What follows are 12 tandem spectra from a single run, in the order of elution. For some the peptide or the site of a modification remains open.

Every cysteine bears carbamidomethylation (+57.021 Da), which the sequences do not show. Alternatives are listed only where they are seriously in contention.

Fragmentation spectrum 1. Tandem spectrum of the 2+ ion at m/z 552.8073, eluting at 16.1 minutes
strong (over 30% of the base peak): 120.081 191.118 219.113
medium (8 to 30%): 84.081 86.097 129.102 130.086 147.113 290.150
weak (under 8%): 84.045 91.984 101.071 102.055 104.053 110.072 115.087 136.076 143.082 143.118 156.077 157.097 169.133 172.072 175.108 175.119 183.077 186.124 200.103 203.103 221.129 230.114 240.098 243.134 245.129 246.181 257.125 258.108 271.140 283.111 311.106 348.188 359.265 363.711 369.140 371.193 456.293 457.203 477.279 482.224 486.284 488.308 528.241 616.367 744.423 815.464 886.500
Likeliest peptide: AFAAQQEIVK
Confidence: almost certain, 99%
Cleavages seen: 8 of 9
Fragment ions:
mz,ion
84.045,imm(E-H2O)
84.081,imm(K-NH3)
86.097,imm(L/I)
101.071,imm(Q)
102.055,imm(E)
115.087,internal-AA-CO
120.081,imm(F)
129.102,y1-H2O
130.086,y1-NH3
143.082,internal-AA
147.113,y1
191.118,a2
200.103,internal-AQ
219.113,b2
230.114,internal-QE-CO
240.098,internal-QE-H2O
243.134,internal-EI
246.181,y2
257.125,internal-QQ
258.108,internal-QE
271.140,internal-AAQ
290.150,b3
359.265,y3
363.711,y6-H2O++
371.193,internal-QEI
457.203,internal-AQQE
488.308,y4
616.367,y5
744.423,y6
815.464,y7
886.500,y8

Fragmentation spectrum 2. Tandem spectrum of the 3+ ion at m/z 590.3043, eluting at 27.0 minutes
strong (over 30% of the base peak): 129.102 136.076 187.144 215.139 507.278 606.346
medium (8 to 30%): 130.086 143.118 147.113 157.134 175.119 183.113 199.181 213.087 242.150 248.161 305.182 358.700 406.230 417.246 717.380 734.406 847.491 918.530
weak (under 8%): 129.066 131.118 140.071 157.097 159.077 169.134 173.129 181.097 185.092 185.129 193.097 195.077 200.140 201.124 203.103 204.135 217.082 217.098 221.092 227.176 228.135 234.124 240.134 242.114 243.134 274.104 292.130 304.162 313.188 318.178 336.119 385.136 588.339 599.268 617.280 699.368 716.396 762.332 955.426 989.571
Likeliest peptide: TLETDGYAAIQVTTGTK
Confidence: almost certain, 99%
Cleavages seen: 12 of 16
Fragment ions:
mz,ion
129.102,y1-H2O
130.086,y1-NH3
136.076,imm(Y)
147.113,y1
157.134,internal-AI-CO
159.077,internal-TG
173.129,internal-VT-CO
183.113,internal-VT-H2O
185.092,internal-TT-H2O
185.129,internal-AI
187.144,a2
193.097,internal-GY-CO
200.140,internal-QV-CO
201.124,internal-VT
203.103,internal-TT
215.139,b2
217.082,internal-TD
221.092,internal-GY
228.135,internal-QV
242.150,internal-IQ
243.134,internal-LE
248.161,y2
274.104,internal-TDG
292.130,internal-GYA
305.182,y3
313.188,internal-AIQ
336.119,internal-DGY
358.700,y7-H2O++
406.230,y4
507.278,y5
588.339,y6-H2O
599.268,b6-H2O
606.346,y6
617.280,b6
716.396,y7-H2O
717.380,y7-NH3
734.406,y7
762.332,b7-H2O
847.491,y8
918.530,y9
989.571,y10

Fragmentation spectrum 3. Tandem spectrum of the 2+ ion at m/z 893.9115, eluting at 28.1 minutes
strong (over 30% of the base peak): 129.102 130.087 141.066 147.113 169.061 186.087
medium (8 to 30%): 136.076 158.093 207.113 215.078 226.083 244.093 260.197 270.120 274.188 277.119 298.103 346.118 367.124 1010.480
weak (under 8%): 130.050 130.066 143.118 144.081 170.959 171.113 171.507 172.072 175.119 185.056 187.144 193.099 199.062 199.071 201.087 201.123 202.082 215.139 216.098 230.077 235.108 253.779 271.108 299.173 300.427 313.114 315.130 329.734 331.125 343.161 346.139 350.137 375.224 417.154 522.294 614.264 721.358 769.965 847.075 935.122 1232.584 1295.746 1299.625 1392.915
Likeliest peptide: ANESFEVAENSSFDLK
Confidence: highly likely, 90%
Cleavages seen: 7 of 15
Fragment ions:
mz,ion
129.102,y1-H2O
130.087,y1-NH3
143.118,internal-VA-CO
147.113,y1
158.093,a2
169.061,b2-NH3
171.113,internal-VA
186.087,b2
201.087,internal-AE
202.082,internal-NS
207.113,internal-SF-CO
216.098,internal-NE-CO
226.083,internal-NE-H2O
235.108,internal-SF
244.093,internal-NE
260.197,y2
277.119,internal-FE
298.103,b3-NH3
313.114,internal-NES-H2O
315.130,b3
331.125,internal-NES
350.137,internal-SFD
375.224,y3
522.294,y4
1010.480,y9

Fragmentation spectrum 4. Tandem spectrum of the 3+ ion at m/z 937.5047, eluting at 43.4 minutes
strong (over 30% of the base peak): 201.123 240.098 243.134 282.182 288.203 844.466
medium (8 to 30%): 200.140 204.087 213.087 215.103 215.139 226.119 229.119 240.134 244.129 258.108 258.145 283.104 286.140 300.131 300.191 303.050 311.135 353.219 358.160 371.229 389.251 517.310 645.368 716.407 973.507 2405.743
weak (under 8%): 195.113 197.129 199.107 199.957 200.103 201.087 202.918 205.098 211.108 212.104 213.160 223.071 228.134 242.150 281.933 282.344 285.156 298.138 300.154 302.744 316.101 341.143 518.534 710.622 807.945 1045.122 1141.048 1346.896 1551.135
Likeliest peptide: LSVALDKIEVDLEQGNLEQAQQTLR
Confidence: highly likely, 90%
Cleavages seen: 10 of 24
Fragment ions:
mz,ion
197.129,internal-TL-H2O
200.103,internal-QA
200.140,internal-NL-CO
201.123,b2
215.103,internal-VD
215.139,internal-TL
228.134,internal-NL
229.119,internal-LD
240.098,internal-EQ-H2O
240.134,internal-SVA-H2O
243.134,internal-IE
244.129,internal-DK
258.108,internal-EQ
258.145,internal-SVA
282.182,b3-H2O
285.156,internal-GNL
288.203,y2
300.131,internal-QGN
300.154,internal-ALD
300.191,b3
353.219,b4-H2O
358.160,internal-DLE
371.229,b4
389.251,y3
517.310,y4
645.368,y5
716.407,y6
844.466,y7
973.507,y8

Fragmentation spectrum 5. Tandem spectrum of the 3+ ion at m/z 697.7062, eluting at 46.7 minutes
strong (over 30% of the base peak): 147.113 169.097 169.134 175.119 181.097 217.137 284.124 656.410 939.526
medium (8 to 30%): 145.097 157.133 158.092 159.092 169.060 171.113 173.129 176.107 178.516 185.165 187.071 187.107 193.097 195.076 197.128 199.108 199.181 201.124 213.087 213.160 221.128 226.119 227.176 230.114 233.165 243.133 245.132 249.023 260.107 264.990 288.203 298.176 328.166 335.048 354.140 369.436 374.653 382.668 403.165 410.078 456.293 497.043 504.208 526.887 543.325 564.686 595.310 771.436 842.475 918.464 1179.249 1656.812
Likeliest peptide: LMQPTFITGYPADISPLAR
Confidence: highly likely, 90%
Cleavages seen: 8 of 18
Fragment ions:
mz,ion
158.092,y1-NH3
175.119,y1
217.137,a2
245.132,b2
284.124,internal-PAD
298.176,internal-ISP
456.293,y4
543.325,y5
656.410,y6
771.436,y7
842.475,y8
939.526,y9

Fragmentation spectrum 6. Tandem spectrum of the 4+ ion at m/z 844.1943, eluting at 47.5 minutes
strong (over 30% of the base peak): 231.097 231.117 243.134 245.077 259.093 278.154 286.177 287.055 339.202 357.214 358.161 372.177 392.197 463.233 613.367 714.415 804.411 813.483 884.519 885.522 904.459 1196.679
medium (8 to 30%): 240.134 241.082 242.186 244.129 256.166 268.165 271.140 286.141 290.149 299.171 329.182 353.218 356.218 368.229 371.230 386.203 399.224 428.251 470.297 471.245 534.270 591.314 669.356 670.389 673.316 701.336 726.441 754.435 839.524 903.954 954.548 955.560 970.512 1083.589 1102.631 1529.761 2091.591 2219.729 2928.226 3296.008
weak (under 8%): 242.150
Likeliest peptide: LKELELIDEIIEEPLGGAHRDPIQMAANMK
Confidence: highly likely, 90%
Cleavages seen: 12 of 29
Fragment ions:
mz,ion
242.186,b2
268.165,internal-PLG
278.154,y2
299.171,internal-LGGA
339.202,internal-PIQ
353.218,b3-H2O
356.218,internal-LEL
358.161,internal-IDE
371.230,b3
372.177,internal-ELE
392.197,y3
463.233,y4
471.245,internal-ELID
534.270,y5
726.441,b6
839.524,b7
903.954,y17++
904.459,y17++ iso1
954.548,b8
1083.589,b9
1196.679,b10
Likely co-fragmented peptide: TIAAIAAGDKEAATAAFAAVTPILDR (3+, m/z 843.46): b3 286.177, b4 357.214, b5 470.297, y5 613.367, y6 714.415, y7 813.483, y8 884.519, y9 955.560, y10 1102.631

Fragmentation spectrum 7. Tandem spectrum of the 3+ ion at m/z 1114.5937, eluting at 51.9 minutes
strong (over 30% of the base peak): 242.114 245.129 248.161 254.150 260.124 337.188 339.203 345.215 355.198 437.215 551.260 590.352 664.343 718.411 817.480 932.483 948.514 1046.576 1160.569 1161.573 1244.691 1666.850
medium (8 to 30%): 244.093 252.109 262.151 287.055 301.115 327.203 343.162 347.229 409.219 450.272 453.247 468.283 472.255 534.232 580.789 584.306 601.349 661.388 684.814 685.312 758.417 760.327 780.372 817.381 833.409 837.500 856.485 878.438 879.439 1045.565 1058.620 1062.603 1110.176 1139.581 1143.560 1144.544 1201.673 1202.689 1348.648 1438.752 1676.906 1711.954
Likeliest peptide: TVVCDNASIGANTTILPGVTIGEGALVGAGSVVTK
Confidence: highly likely, 90%
Cleavages seen: 10 of 34
Fragment ions:
mz,ion
244.093,internal-GEG
248.161,y2
254.150,internal-PGV
301.115,internal-DNA
347.229,y3
355.198,internal-PGVT
468.283,internal-PGVTI
590.352,y6
661.388,y7
718.411,y8
760.327,b7
817.480,y9
856.485,y19++
1058.620,y12
1244.691,y14
1711.954,y19

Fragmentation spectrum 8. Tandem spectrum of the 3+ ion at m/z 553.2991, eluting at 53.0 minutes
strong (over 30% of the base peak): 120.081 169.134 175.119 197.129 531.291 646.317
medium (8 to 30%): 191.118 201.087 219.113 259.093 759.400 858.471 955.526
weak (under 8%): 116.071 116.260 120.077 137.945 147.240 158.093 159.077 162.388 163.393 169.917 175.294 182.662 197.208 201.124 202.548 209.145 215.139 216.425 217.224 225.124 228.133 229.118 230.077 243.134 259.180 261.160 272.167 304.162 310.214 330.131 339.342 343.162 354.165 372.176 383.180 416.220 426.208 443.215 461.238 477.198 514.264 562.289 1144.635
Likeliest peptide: FAEELLPVLDNLER
Confidence: almost certain, 99%
Cleavages seen: 9 of 13
Fragment ions:
mz,ion
120.081,imm(F)
158.093,y1-NH3
169.134,internal-PV-CO
175.119,y1
191.118,a2
197.129,internal-PV
201.087,internal-AE
201.124,internal-LD-CO
215.139,internal-EL-CO
219.113,b2
225.124,internal-EL-H2O
228.133,internal-NL
229.118,internal-LD
230.077,internal-DN
243.134,internal-EL
259.093,internal-EE
304.162,y2
310.214,internal-LPV
330.131,internal-AEE
343.162,internal-LDN
354.165,internal-EEL-H2O
372.176,internal-EEL
443.215,internal-AEEL
477.198,b4
514.264,y4-NH3
531.291,y4
646.317,y5
759.400,y6
858.471,y7
955.526,y8

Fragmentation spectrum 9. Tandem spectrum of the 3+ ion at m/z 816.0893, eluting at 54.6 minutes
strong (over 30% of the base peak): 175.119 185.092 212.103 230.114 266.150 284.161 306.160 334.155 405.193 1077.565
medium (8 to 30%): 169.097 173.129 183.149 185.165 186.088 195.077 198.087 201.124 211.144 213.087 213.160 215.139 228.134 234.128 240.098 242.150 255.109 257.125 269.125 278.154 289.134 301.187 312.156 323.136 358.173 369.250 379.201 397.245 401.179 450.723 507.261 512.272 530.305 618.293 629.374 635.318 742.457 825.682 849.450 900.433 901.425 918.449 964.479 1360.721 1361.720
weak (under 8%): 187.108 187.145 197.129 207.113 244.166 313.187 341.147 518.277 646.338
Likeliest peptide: WFALQGTNPAPSVLDTIQQTMK
Confidence: almost certain, 99%
Cleavages seen: 13 of 21
Fragment ions:
mz,ion
266.150,internal-PAP
278.154,y2
284.161,internal-PSV
306.160,a2
313.187,internal-ALQ
334.155,b2
358.173,internal-QQT
379.201,y3
397.245,internal-PSVL
401.179,internal-QGTN
405.193,b3
507.261,y4
512.272,internal-PSVLD
518.277,b4
618.293,y5-NH3
635.318,y5
646.338,b5
849.450,y7
900.433,b8-H2O
901.425,b8-NH3
918.449,b8
964.479,y8
1077.565,y9
1360.721,y12
1361.720,y12 iso1

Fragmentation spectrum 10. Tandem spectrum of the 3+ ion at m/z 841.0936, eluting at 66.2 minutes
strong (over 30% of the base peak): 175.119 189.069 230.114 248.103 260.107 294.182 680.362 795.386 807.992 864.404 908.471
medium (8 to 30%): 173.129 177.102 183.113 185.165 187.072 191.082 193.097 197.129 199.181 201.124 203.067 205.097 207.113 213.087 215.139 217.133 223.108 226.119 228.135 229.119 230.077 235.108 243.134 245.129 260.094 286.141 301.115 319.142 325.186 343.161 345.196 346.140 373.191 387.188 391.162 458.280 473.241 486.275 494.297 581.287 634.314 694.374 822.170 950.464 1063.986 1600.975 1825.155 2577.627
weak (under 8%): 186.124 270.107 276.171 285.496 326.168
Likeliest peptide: GMAILNDALDNLEGSVLDGETVFK
Confidence: highly likely, 90%
Cleavages seen: 10 of 23
Fragment ions:
mz,ion
189.069,b2
197.129,y3++
260.107,b3
276.171,y2-H2O
286.141,internal-LDG
294.182,y2
301.115,internal-NDA
343.161,internal-LND
345.196,a4
373.191,b4
387.188,internal-LEGS
458.280,a5
486.275,b5
494.297,y4
680.362,y6
795.386,y7
908.471,y8

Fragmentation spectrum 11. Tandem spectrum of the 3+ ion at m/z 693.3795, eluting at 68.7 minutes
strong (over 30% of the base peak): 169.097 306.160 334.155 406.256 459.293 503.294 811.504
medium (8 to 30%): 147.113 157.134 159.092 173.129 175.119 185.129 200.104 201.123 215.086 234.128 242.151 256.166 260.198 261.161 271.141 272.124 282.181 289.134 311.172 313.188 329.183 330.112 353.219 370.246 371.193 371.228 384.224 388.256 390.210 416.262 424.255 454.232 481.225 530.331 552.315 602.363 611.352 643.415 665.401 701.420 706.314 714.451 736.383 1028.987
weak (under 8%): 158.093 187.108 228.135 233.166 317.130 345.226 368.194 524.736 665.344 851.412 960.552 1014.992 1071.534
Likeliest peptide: WFFLAADMTAIPALAAQLK
Confidence: about even, 50%
Next best: WFFLAADMTALPALAAQLK (about even, 50%)
Mass alone cannot separate the I and L versions.
Fragment ions (top candidate):
mz,ion
147.113,y1
157.134,internal-LA-CO
159.092,imm(W)
169.097,internal-PA
185.129,internal-LA
200.104,internal-AQ
233.166,internal-FL-CO
242.151,internal-QL
256.166,internal-LAA
260.198,y2
261.161,internal-FL
271.141,internal-AAQ
282.181,internal-AIP
306.160,a2
313.188,internal-AQL
334.155,b2
353.219,internal-AIPA
370.246,y3-H2O
371.193,internal-LAAD
371.228,y3-NH3
384.224,internal-LAAQ
388.256,y3
406.256,y8++
424.255,internal-PALAA
459.293,y4
481.225,b3
530.331,y5
552.315,internal-PALAAQ
643.415,y6
665.344,b5
714.451,y7
736.383,b6
811.504,y8
851.412,b7

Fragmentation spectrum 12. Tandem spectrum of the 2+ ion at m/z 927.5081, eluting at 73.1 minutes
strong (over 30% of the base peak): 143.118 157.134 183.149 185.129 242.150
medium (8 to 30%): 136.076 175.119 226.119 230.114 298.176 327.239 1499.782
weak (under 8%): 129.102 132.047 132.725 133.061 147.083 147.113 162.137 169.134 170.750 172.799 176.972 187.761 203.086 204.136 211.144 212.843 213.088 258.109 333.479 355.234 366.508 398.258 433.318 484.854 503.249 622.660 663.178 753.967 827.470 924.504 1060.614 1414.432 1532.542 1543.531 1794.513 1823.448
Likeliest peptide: AIGIPISMFTVIFAMSR
Confidence: highly likely, 90%
Cleavages seen: 5 of 16
Fragment ions:
mz,ion
157.134,a2
175.119,y1
183.149,internal-IP-CO
185.129,b2
203.086,internal-AM
211.144,internal-IP
242.150,b3
298.176,internal-PIS
327.239,a4
355.234,b4
924.504,y8
1499.782,y13

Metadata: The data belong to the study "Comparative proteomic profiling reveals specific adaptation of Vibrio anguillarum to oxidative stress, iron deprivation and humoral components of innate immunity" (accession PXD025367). Organism of origin: Vibrio anguillarum. Digestion of the proteins employed trypsin. Tandem mass spectra were obtained on Q Exactive by means of HCD fragmentation.